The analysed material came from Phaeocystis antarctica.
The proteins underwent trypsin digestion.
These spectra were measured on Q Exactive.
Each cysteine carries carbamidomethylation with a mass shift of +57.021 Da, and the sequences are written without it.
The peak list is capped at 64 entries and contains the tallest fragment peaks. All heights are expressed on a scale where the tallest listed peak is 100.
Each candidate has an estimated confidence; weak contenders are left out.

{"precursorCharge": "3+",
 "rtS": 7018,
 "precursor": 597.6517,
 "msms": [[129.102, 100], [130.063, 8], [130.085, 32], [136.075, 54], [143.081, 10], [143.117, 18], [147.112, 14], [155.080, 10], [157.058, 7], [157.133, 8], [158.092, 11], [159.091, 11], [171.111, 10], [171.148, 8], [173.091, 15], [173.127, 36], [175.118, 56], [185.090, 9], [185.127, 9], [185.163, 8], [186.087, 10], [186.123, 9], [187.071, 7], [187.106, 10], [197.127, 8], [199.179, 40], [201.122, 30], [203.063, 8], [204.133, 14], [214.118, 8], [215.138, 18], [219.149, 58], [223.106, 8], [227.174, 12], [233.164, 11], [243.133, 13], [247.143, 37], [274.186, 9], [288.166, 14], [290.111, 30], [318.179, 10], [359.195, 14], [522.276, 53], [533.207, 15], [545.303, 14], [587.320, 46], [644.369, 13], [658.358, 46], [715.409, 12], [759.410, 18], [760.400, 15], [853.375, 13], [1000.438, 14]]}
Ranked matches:
* KPTAFVADTTTANAQVR, probability 99%
Mods: none; Formula: C77H127N23O26; Calculated monoisotopic mass: 1789.9323 Da; Precursor mass error: +0.6 ppm; Share of listed intensity explained: 22%; Backbone bonds with an ion: 8 of 16; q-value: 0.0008; Measured neutral mass: 1789.933 Da; Order taken from the database: K1-F5, D8-T10, N13-Q15
Marked peaks: {"175.118": "y1", "587.320": "y5", "658.358": "y6", "759.410": "y7", "545.303": "b5", "644.369": "b6", "715.409": "b7", "158.092": "y1-NH3", "318.179": "internal AFV", "274.186": "y2"}